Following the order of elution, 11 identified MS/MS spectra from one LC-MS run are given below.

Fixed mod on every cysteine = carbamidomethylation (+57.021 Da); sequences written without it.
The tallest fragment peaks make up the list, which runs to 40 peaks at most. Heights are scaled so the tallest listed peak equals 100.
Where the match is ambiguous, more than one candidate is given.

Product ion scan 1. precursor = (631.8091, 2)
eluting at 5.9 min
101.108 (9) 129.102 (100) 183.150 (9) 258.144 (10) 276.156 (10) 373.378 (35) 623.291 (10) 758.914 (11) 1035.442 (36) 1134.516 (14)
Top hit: KVEETEAAEEK
Probability correct: 0.90
Fragment ions: a1+ at 101.108; y1-H2O+ at 129.102; y2-H2O+ at 258.144; y2+ at 276.156; p-NH3++ at 623.291; y9+ at 1035.442; y10+ at 1134.516

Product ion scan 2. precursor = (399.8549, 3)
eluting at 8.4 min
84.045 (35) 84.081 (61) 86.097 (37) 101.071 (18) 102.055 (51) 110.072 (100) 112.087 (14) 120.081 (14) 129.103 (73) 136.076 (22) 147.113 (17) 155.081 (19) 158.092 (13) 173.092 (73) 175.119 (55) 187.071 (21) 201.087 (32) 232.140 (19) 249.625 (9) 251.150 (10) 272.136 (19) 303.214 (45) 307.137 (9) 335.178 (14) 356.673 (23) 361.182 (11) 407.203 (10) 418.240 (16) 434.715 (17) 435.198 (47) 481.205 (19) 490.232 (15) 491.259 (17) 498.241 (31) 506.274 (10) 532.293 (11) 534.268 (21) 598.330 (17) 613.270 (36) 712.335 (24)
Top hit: AEEGVVDHEGR
Probability correct: 0.99
Fragment ions: E-H2O immonium at 84.045; E immonium at 102.055; H immonium at 110.072; R-NH3 immonium at 112.087; y1-NH3+ at 158.092; a2+ at 173.092; y1+ at 175.119; EG internal at 187.071; b2+ at 201.087; y2+ at 232.140; y4++ at 249.625; y5++ at 307.137; y6++ at 356.673; y3+ at 361.182; y8++ at 434.715; VDHE internal at 481.205; y9-H2O++ at 490.232; y4+ at 498.241; y5+ at 613.270; y6+ at 712.335

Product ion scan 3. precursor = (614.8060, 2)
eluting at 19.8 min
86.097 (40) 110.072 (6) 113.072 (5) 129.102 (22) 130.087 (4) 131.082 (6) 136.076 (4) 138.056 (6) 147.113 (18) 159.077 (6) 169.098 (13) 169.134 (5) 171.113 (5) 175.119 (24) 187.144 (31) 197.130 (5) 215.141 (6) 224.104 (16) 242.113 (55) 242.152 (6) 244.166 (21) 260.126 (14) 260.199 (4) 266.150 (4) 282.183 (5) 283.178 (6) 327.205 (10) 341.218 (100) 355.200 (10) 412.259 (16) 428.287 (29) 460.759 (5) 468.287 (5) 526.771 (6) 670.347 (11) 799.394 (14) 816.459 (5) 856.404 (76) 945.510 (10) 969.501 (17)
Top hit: ASTLGEEEAPPK
Probability correct: 0.99
Fragment ions: L/I immonium at 86.097; y1-H2O+ at 129.102; y1-NH3+ at 130.087; a2+ at 131.082; y1+ at 147.113; b2+ at 159.077; AP internal at 169.098; LG internal at 171.113; TL-CO internal at 187.144; TL-H2O internal at 197.130; TL internal at 215.141; b3-H2O+ at 242.113; y2+ at 244.166; b3+ at 260.126; APP internal at 266.150; y3+ at 341.218; b4-H2O+ at 355.200; y4+ at 412.259; y10-H2O++ at 526.771; y6+ at 670.347; y7+ at 799.394; y8+ at 856.404; y9+ at 969.501

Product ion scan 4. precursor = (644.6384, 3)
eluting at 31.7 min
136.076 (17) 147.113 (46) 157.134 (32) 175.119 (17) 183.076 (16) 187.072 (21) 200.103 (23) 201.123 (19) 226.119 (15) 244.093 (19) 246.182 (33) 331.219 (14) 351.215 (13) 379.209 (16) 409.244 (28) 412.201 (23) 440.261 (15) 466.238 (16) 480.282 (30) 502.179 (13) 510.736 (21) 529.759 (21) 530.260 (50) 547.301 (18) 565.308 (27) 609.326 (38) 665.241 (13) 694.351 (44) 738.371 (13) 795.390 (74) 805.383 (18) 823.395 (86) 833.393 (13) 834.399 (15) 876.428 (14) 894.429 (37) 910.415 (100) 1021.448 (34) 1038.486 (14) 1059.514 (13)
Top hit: ALGHSVEEAQDGEEAYVK
Probability correct: 0.99
Fragment ions: Y immonium at 136.076; y1+ at 147.113; a2+ at 157.134; GE internal at 187.072; AQ internal at 200.103; QD internal at 244.093; y2+ at 246.182; a4+ at 351.215; b4+ at 379.209; y3+ at 409.244; b8++ at 412.201; b5+ at 466.238; y4+ at 480.282; y9-H2O++ at 510.736; b6-H2O+ at 547.301; b6+ at 565.308; y5+ at 609.326; b7+ at 694.351; y6+ at 738.371; y7+ at 795.390; b8-H2O+ at 805.383; b8+ at 823.395; b9-H2O+ at 876.428; b9+ at 894.429; y8+ at 910.415; y9-NH3+ at 1021.448; y9+ at 1038.486

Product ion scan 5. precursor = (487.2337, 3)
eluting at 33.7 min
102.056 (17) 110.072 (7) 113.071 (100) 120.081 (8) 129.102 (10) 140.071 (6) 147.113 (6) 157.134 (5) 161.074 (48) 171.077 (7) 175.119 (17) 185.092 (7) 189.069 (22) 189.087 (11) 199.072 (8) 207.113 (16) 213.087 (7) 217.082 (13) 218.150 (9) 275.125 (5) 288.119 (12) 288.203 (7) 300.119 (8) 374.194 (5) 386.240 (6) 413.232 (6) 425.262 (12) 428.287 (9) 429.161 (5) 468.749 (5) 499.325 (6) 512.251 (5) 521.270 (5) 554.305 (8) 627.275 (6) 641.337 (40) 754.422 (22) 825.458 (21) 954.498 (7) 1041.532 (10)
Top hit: GMETSEALSEHIR
Probability correct: 0.99
Fragment ions: E immonium at 102.056; H immonium at 110.072; a2+ at 161.074; TS-H2O internal at 171.077; y1+ at 175.119; b2+ at 189.069; TS internal at 189.087; SE-H2O internal at 199.072; SE internal at 217.082; SEA internal at 288.119; y2+ at 288.203; y7++ at 413.232; y3+ at 425.262; y8-H2O++ at 468.749; y9++ at 521.270; y4+ at 554.305; y5+ at 641.337; y6+ at 754.422; y7+ at 825.458; y8+ at 954.498; y9+ at 1041.532

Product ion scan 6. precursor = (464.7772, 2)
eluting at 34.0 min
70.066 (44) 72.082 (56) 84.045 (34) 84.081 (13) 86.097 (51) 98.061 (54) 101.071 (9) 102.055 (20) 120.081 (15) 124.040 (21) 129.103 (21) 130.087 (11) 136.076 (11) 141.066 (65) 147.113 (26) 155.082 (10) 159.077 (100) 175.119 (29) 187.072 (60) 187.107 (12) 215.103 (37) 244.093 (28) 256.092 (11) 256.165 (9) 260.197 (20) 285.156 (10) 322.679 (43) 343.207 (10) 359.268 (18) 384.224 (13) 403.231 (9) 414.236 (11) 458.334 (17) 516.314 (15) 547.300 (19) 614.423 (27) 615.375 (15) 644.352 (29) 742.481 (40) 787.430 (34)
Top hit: GEGAGVVVLK
Probability correct: 0.99
Fragment ions: V immonium at 72.082; E-H2O immonium at 84.045; K-NH3 immonium at 84.081; L/I immonium at 86.097; E immonium at 102.055; y1-H2O+ at 129.103; y1-NH3+ at 130.087; y1+ at 147.113; a2+ at 159.077; b2+ at 187.072; b3+ at 244.093; GVV internal at 256.165; y2+ at 260.197; GAGV internal at 285.156; y3+ at 359.268; y4+ at 458.334; y6+ at 614.423; y8+ at 742.481

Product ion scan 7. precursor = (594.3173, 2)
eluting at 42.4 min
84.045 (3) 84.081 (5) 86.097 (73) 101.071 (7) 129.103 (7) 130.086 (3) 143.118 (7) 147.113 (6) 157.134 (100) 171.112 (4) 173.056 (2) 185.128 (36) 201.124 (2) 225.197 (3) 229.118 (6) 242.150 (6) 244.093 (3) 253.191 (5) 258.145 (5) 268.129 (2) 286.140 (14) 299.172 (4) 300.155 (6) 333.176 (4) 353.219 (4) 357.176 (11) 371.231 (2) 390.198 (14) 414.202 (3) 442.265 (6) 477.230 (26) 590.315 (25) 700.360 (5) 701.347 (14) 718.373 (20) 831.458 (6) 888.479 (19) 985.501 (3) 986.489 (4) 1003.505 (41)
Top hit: ALDGLQLSGGEK
Probability correct: 0.99
Fragment ions: E-H2O immonium at 84.045; K-NH3 immonium at 84.081; L/I immonium at 86.097; Q immonium at 101.071; y1-H2O+ at 129.103; y1-NH3+ at 130.086; GL-CO internal at 143.118; y1+ at 147.113; a2+ at 157.134; GL internal at 171.112; DG internal at 173.056; b2+ at 185.128; LS internal at 201.124; LD internal at 229.118; LQ internal at 242.150; GGE internal at 244.093; y2-H2O+ at 258.145; LDG internal at 286.140; GLQ internal at 299.172; b3+ at 300.155; y3+ at 333.176; b4+ at 357.176; y4+ at 390.198; LQLS internal at 442.265; y5+ at 477.230; y6+ at 590.315; y7-H2O+ at 700.360; y7-NH3+ at 701.347; y7+ at 718.373; y8+ at 831.458; y9+ at 888.479; y10-H2O+ at 985.501; y10+ at 1003.505

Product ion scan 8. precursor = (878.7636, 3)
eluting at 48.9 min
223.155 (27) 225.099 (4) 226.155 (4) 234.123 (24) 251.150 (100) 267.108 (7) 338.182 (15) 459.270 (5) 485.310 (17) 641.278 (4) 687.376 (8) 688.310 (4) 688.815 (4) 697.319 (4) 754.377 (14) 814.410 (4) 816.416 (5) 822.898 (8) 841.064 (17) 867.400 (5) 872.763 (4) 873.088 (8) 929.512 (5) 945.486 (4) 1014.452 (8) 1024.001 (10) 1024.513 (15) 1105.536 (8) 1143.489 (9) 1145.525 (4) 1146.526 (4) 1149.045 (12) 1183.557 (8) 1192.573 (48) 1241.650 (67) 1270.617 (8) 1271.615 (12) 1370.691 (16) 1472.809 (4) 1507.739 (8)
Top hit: LHSSYGTLMHHEPNTLEVENLGR
Probability correct: 0.99
Fragment ions: a2+ at 223.155; HS internal at 225.099; b2+ at 251.150; HE internal at 267.108; b3+ at 338.182; y4+ at 459.270; y6+ at 687.376; b12-H2O++ at 688.310; b12-H2O++ 13C at 688.815; b12++ at 697.319; y13++ at 754.377; y14-NH3++ at 814.410; y7+ at 816.416; y14++ at 822.898; y22+++ at 841.064; p-H2O+++ at 872.763; p-NH3+++ at 873.088; y8+ at 929.512; b18++ at 1024.001; y19++ at 1105.536; b20++ at 1145.525; y20++ at 1149.045; y21-H2O++ at 1183.557; y21++ at 1192.573; y11+ at 1241.650; y12+ at 1370.691; y13+ at 1507.739

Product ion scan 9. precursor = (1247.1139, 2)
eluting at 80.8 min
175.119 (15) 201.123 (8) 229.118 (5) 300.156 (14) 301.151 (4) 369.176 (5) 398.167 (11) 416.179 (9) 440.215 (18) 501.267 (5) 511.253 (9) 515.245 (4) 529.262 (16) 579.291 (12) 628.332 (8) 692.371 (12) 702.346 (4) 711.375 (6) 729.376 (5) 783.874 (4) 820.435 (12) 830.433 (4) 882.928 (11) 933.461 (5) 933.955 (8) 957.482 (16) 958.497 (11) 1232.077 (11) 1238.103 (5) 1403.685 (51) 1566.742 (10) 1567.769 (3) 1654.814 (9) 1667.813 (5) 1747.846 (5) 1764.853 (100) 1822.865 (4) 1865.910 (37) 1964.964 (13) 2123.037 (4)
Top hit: LDAASAVTPTYPYWHQLGFAER
Probability correct: 0.99
Fragment ions: y1+ at 175.119; a2+ at 201.123; b2+ at 229.118; b3+ at 300.156; AASA internal at 301.151; b5-H2O+ at 440.215; a6+ at 501.267; b6-H2O+ at 511.253; b6+ at 529.262; y5+ at 579.291; b7+ at 628.332; y6+ at 692.371; y11++ at 702.346; b8-H2O+ at 711.375; b8+ at 729.376; y12++ at 783.874; y7+ at 820.435; y14++ at 882.928; y15++ at 933.461; y15++ 13C at 933.955; y8+ at 957.482; p-H2O++ at 1238.103; y11+ at 1403.685; y12+ at 1566.742; y13+ at 1667.813; y14-NH3+ at 1747.846; y14+ at 1764.853; y15+ at 1865.910; y16+ at 1964.964; y18+ at 2123.037

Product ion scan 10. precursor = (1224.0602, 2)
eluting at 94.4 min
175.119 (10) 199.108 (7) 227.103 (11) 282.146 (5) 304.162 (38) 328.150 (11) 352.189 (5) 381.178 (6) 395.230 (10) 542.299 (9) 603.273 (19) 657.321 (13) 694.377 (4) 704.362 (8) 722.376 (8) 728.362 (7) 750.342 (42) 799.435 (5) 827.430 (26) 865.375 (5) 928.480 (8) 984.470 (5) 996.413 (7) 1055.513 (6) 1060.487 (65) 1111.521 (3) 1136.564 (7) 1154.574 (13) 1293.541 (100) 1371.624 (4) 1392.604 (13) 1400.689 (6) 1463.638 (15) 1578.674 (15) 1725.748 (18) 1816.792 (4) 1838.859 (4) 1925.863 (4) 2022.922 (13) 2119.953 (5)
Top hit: PETPPSLFDAVPAEMDFPSDER
Probability correct: 0.99
Fragment ions: y1+ at 175.119; a2+ at 199.108; b2+ at 227.103; PPS internal at 282.146; y2+ at 304.162; b3+ at 328.150; PPSL internal at 395.230; PPSLF internal at 542.299; y5+ at 603.273; PPSLFD internal at 657.321; a7+ at 694.377; b7-H2O+ at 704.362; b7+ at 722.376; y6+ at 750.342; y7+ at 865.375; b9+ at 984.470; y8+ at 996.413; b10+ at 1055.513; y19++ at 1060.487; b11-H2O+ at 1136.564; b11+ at 1154.574; y11+ at 1293.541; y12+ at 1392.604; y13+ at 1463.638; y14+ at 1578.674; y15+ at 1725.748; y17+ at 1925.863; y18+ at 2022.922; y19+ at 2119.953

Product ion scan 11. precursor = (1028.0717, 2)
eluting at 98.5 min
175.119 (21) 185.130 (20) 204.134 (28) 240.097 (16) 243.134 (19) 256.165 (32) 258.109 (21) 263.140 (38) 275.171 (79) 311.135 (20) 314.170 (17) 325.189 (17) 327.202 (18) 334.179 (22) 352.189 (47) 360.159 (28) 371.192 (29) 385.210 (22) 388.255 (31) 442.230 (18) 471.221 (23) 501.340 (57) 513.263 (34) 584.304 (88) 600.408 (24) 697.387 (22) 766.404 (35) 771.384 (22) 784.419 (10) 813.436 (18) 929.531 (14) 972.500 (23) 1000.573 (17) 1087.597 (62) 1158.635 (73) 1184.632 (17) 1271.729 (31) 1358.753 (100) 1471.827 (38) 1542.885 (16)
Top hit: AAIEQAISLASADDVVLIAGK
Probability correct: 0.99
Fragment ions: AI internal at 185.130; y2+ at 204.134; EQ-H2O internal at 240.097; IE internal at 243.134; b3+ at 256.165; EQ internal at 258.109; y3+ at 275.171; AIE internal at 314.170; IEQ internal at 371.192; b4+ at 385.210; y4+ at 388.255; AIEQ internal at 442.230; y5+ at 501.340; b5+ at 513.263; b6+ at 584.304; y6+ at 600.408; b7+ at 697.387; b8-H2O+ at 766.404; b8+ at 784.419; y9+ at 929.531; y10+ at 1000.573; y11+ at 1087.597; y12+ at 1158.635; y13+ at 1271.729; y14+ at 1358.753; y15+ at 1471.827; y16+ at 1542.885

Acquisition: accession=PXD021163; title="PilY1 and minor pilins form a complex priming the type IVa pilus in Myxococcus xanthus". Species of origin: Myxococcus xanthus DK 1622. Recorded for this sample: strain: DK1622 derivative. Enzyme: trypsin. Tandem mass spectra were obtained on Q Exactive.